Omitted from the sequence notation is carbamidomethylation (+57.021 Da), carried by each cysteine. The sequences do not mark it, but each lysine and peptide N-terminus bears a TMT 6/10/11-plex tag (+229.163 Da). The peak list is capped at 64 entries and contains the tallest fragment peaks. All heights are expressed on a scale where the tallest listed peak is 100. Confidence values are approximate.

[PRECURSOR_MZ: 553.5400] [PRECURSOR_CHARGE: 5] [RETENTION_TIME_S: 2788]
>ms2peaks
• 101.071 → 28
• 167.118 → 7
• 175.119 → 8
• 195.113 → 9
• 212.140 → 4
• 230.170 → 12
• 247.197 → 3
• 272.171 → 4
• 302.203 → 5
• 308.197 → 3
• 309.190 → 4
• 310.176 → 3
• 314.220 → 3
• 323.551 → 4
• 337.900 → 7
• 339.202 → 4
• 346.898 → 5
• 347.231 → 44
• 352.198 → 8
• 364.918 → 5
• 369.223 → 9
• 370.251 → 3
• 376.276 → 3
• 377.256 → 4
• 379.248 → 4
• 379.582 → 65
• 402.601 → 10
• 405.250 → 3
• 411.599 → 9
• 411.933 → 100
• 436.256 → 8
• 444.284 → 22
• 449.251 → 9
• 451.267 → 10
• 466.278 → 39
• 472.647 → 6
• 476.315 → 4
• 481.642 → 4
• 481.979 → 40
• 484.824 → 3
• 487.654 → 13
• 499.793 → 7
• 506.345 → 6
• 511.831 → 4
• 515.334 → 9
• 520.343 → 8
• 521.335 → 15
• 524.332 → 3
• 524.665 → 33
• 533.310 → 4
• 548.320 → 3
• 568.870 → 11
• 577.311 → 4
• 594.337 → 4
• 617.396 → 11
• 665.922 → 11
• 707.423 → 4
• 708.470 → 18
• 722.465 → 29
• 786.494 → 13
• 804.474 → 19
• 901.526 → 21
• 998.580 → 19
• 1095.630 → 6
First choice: RKPQAPPPLQPPPPPLQPPPR - 99%
PTMs: only the fixed ones
Molecular formula: C124[13C]8H213N33[15N]2O29
Calculated monoisotopic mass: 2762.6478 Da
Precursor error: +5.7 ppm
Share of listed intensity explained: 82%
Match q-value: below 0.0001
Protein match: Junctional sarcoplasmic reticulum protein 1 (Jsrp1, Q3MI48)
Residues: 95-115
Species: Mus musculus
Measured neutral mass: 2762.664 Da
Residues whose order the peaks leave open: R1-Q4
Ion assignments: imm. Q 101.071, internal PP-28 167.118, y1 175.119, internal PP 195.113, cleaved tag 230.170, y2 272.171, internal PPL 308.197, b4^3 323.551, internal PLQ 339.202, b5^3 347.231, y3-17 352.198, y3 369.223, b6^3 379.582, internal PPPL 405.250, b7^3 411.933, internal PPLQ 436.256, b8^3 444.284, y4-17 449.251, y8^2 451.267, y4 466.278, b4-17^2 476.315, b9^3 481.979, b4^2 484.824, y9^2 499.793, b5-17^2 511.831, b5^2 520.343, b10^3 524.665, internal PPPLQ 533.310, y10^2 548.320, b6^2 568.870, y5-17 577.311, y5 594.337, b7^2 617.396, b8^2 665.922, y6 707.423, b9^2 722.465, b10^2 786.494, y7 804.474, y8 901.526, y9 998.580, y10 1095.630

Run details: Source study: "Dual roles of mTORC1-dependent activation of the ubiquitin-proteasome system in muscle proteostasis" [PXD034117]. The sample was prepared from Mus musculus. Sample conditions: material: skeletal muscle. Proteins were digested with trypsin. What were the spectra measured on? Q Exactive HF.